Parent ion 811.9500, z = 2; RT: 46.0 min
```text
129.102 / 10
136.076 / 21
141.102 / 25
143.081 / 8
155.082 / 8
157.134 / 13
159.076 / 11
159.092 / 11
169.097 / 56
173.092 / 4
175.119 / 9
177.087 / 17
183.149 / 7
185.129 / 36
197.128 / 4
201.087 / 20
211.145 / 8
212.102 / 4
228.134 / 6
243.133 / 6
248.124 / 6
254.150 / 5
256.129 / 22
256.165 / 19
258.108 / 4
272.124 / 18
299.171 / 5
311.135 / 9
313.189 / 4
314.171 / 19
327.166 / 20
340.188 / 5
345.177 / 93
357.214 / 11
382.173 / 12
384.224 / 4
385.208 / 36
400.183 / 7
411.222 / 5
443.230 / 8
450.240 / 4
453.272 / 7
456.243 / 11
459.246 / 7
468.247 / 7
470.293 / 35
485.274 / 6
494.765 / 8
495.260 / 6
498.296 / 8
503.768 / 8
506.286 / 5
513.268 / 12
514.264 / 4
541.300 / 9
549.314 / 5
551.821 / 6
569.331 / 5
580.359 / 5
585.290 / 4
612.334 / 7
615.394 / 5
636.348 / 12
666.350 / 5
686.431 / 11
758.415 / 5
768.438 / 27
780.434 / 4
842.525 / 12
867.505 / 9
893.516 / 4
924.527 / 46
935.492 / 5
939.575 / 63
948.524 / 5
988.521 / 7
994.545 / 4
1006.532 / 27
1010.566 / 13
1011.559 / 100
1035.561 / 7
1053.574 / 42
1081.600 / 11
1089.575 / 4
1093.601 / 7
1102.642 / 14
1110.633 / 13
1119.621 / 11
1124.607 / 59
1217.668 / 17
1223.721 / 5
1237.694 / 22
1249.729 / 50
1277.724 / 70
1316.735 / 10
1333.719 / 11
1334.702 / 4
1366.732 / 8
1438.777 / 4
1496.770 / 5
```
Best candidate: LAAELAEGVRAPVPASA picked at isotope +1 (90%)
Elemental formula: C71H120N20O23
Calculated mass: 1620.8835 Da
Matched intensity: 48%
Bond coverage: 13 of 16
Order not shown by the fragments: L1-A2, P12-V13, S16-A17
Marked peaks: a2 at 157.134; y2-H2O at 159.076; y2 at 177.087; b2 at 185.129; y3 at 248.124; int. PAS at 256.129; b3 at 256.165; int. AEG at 258.108; int. AAE at 272.124; int. AEL at 314.171; y4-H2O at 327.166; y4 at 345.177; a4 at 357.214; b4 at 385.208; b5 at 498.296; y6 at 541.300; b6 at 569.331; y7 at 612.334; b16-NH3^2 at 758.415; y8 at 768.438; y9 at 867.505; y10 at 924.527; b10 at 1010.566; y11-H2O at 1035.561; y11 at 1053.574; b11 at 1081.600; y12 at 1124.607; y13 at 1237.694; a13 at 1249.729; b13 at 1277.724; y14 at 1366.732
Likely also present: GVAALHSPTTAIVDYPGVAQALRK (3+), giving b3 at 228.134; b4 at 299.171; b6 at 549.314; y5 at 615.394; b7 at 636.348; y6 at 686.431; y8 at 842.525; b10 at 935.492; y9 at 939.575; b11 at 1006.532; y10 at 1102.642; b12 at 1119.621; y11 at 1217.668; y12 at 1316.735; b14 at 1333.719; b15 at 1496.770

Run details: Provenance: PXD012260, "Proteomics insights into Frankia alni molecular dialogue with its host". The sample originates from Frankia alni ACN14a. The sample: strain: ACN14a. Proteolysis was carried out with trypsin. The instrument used was Q Exactive.